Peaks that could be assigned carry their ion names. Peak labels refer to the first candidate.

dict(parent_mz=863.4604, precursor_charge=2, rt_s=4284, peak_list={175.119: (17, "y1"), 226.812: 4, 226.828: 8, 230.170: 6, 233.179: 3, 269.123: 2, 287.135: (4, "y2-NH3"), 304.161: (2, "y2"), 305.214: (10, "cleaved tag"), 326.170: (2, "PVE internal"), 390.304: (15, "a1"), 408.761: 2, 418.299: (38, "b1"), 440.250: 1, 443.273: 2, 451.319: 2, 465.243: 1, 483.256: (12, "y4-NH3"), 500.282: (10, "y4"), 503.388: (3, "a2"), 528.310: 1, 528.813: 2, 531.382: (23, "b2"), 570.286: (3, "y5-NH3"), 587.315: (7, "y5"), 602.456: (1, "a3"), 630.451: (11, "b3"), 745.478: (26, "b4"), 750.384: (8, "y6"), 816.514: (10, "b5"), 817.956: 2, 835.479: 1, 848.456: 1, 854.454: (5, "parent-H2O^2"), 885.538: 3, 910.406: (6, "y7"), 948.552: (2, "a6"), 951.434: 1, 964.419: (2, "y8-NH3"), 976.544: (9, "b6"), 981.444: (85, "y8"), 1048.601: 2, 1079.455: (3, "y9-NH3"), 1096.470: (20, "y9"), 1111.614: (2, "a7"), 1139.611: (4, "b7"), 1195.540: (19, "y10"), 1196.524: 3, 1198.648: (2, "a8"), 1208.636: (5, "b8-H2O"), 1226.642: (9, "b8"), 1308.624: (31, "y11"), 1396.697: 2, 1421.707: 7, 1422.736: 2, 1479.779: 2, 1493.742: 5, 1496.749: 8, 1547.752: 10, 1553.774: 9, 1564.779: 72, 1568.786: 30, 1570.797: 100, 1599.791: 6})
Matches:
1. (+304.21)-LLVDAC(+57.02)YSPVER, 99%
Molecular formula: C70[13C]7H125N17[15N]2O23S; Theoretical neutral mass: 1724.9092 Da; Precursor error: -1.7 ppm; Explained intensity: 57%; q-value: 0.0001; Measured neutral mass: 1724.906 Da

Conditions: The digestion used trypsin. Acquisition instrument: Orbitrap Fusion Lumos.